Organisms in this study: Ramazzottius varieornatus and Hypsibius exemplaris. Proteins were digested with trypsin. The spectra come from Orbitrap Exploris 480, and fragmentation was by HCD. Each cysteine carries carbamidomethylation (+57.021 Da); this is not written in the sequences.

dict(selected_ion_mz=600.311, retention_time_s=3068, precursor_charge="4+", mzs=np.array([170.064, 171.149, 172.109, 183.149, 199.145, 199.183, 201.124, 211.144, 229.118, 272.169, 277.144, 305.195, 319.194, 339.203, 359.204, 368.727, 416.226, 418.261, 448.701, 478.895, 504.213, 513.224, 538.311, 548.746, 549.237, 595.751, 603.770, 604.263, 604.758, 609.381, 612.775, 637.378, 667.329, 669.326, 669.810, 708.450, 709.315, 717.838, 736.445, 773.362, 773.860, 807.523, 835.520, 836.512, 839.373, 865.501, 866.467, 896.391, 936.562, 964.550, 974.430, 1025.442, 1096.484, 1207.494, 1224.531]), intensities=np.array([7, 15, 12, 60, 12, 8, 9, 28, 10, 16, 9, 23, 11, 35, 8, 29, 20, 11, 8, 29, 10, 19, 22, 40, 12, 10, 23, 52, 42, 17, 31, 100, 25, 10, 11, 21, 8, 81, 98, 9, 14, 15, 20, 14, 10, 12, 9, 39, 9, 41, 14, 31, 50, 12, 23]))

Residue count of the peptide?
Length: 24 residues.

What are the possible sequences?
GRPVAGVVVEPIQAEGGDNHGSPR
Reliability: 99%
Alternative assignments: none

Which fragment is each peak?
- 171.15: internal-VV-CO
- 183.15: internal-PI-CO
- 199.15: internal-VV
- 201.12: internal-VE-CO
- 211.14: internal-PI
- 229.12: internal-VE
- 272.17: y2
- 277.14: y5²⁺
- 319.19: b7²⁺
- 339.20: internal-PIQ
- 359.20: y3
- 368.73: b8²⁺
- 416.23: y4
- 418.26: b9²⁺
- 448.70: y9²⁺
- 478.90: y14³⁺
- 504.21: y10-H2O²⁺
- 513.22: y10²⁺
- 538.31: b6
- 548.75: y11²⁺
- 603.77: y12-H2O²⁺
- 604.26: y12-NH3²⁺
- 609.38: a7
- 612.78: y12²⁺
- 637.38: b7
- 667.33: y6
- 669.33: y13²⁺
- 708.45: a8
- 709.32: y14-NH3²⁺
- 717.84: y14²⁺
- 736.45: b8
- 773.36: y15-H2O²⁺
- 773.86: y15-NH3²⁺
- 807.52: a9
- 835.52: b9
- 839.37: y8
- 866.47: b18²⁺
- 896.39: y9
- 936.56: a10
- 964.55: b10
- 1025.44: y10
- 1096.48: y11
- 1207.49: y12-NH3
- 1224.53: y12

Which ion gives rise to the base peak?
The peak at m/z 637.378 is assigned to b7, which represents the first 7 residues (GRPVAGV), charge 1+.

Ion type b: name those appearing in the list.
b6, b7, b8, b9, b10 and b18.